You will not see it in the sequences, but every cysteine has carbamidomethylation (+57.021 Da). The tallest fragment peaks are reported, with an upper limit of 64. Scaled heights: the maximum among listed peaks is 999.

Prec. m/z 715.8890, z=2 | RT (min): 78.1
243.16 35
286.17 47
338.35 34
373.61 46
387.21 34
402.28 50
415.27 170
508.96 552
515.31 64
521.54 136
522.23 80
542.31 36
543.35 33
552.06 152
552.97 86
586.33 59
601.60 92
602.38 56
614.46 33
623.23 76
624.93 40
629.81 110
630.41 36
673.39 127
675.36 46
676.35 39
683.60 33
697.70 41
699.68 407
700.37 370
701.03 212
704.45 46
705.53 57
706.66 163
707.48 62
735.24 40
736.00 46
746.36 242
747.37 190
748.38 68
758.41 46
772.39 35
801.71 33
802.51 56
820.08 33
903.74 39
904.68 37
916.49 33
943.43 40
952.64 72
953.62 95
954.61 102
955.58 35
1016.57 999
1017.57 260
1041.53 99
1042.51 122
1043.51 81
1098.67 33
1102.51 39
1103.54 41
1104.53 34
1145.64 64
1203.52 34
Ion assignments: y3 +NIR (402.28), y4 +L (515.31), y5 +A (586.33), y6 +S (673.39), y7 +V (772.39), y9 +PM[+15.9949] (1016.57), y9++ (508.96), y10 +Q[+0.9840] (1145.64), y11++ +L (629.81), b3 +TAL (286.17), b4 +Q[+0.9840] (415.27), b7 +PM[+15.9949]V (758.41), b9 +SA (916.49), a4 (387.21), precursor-H2O++ (706.66), y9 M+1 (1017.57)
Best candidate: TALQ[+0.9840]PM[+15.9949]VSALNIR
Conf.: 0.98
Formula: C61H107N17O20S; Calculated monoisotopic mass: 1429.7599 Da; Precursor error: +2.5 ppm; Share of listed intensity explained: 42%; Cleavages seen: 8 of 12; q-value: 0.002; Protein match: Uromodulin (UMOD, P07911); Protein positions: 437-449; Measured neutral mass: 1429.763 Da; Stretches of unproven order: T1-A2, P5-M6, N11-R13

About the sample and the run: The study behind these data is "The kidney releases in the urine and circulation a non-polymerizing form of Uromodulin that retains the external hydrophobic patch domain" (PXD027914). Sample species: Homo sapiens. Proteins were digested with trypsin. Method used for fragmentation: CID. MS2 resolution: low (0.5 m/z tolerance).